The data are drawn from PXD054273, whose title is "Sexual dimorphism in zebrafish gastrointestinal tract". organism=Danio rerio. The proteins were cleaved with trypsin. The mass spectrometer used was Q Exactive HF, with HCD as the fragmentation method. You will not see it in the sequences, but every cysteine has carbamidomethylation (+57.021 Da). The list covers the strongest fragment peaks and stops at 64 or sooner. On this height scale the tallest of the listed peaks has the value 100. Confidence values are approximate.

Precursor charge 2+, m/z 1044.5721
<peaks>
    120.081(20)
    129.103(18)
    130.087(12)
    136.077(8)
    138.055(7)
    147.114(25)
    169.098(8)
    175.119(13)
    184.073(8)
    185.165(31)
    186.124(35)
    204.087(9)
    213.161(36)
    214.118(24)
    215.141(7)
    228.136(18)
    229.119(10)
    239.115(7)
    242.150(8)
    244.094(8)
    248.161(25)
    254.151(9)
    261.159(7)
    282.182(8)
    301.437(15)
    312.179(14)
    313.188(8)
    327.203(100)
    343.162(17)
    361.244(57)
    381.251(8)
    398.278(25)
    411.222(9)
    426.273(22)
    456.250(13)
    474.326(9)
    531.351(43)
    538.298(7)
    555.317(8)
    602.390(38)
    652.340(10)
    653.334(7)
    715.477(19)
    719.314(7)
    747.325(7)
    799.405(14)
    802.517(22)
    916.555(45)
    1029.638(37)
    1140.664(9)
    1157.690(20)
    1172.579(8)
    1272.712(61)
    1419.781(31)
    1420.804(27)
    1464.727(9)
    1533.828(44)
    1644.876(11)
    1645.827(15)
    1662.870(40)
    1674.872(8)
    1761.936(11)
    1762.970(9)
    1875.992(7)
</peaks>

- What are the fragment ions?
  120.081,F immonium
129.103,y1-H2O
130.087,y1-NH3
147.114,y1
185.165,a2
186.124,NV-CO internal
213.161,b2
214.118,NV internal
215.141,LT internal
228.136,LN internal
229.119,VE internal
242.150,QL internal
244.094,EN internal
248.161,y2
327.203,b3
343.162,NVE internal
361.244,y3
398.278,a4
426.273,b4
474.326,y4
531.351,y5
555.317,b5
602.390,y6
652.340,b6-NH3
715.477,y7
799.405,b7-NH3
802.517,y8
916.555,y9
1029.638,y10
1140.664,y11-NH3
1157.690,y11
1172.579,b10
1272.712,y12
1419.781,y13
1533.828,y14
1644.876,y15-H2O
1645.827,y15-NH3
1662.870,y15
1761.936,y16
1875.992,y17

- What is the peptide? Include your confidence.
  VLNVENFDQLNSLAGILTK (confidence 0.99)

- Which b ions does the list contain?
  b2, b3, b4, b5 and b10.

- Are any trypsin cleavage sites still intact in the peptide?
  Missed sites: 0.